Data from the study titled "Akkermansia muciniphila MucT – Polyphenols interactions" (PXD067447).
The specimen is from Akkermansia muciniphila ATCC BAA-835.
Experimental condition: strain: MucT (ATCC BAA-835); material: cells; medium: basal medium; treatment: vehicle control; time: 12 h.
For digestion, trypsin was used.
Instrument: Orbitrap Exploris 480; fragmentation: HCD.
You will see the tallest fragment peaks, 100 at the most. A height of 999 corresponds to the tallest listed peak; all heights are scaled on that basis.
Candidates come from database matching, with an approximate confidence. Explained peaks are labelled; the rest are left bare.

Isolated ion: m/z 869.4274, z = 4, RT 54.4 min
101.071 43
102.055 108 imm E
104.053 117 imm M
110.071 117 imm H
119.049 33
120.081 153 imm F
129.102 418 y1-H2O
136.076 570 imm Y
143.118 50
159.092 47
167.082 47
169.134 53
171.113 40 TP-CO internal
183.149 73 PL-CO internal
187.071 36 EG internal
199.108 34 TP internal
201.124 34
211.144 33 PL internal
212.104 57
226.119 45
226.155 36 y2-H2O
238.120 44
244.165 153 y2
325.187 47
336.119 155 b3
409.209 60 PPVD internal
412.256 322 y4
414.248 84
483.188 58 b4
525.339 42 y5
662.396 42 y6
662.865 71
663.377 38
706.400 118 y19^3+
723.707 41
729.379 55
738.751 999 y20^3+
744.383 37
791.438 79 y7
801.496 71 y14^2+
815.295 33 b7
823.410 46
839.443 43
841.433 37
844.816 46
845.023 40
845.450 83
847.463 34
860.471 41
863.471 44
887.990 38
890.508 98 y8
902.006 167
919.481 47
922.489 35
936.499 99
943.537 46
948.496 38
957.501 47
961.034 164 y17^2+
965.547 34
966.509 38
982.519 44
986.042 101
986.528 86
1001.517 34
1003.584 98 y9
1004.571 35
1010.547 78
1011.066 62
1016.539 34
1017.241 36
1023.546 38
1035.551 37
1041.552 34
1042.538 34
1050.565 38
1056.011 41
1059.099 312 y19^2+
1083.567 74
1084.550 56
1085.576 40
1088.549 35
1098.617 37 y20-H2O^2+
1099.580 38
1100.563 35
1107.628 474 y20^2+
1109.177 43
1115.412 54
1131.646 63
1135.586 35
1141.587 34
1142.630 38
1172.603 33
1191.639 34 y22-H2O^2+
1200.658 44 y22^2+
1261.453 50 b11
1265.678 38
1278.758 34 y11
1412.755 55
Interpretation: DGYFMNSMEGEPPVDCTPLLFKIVEHIPAPK
Chance of being right: 99%
PTMs: none; Elemental formula: C158H240N36O46S3; Precursor error: +2.7 ppm; Intensity explained: 62%; Protein match: Large ribosomal subunit assembly factor BipA (bipA, B2UQ24); Residues: 171-201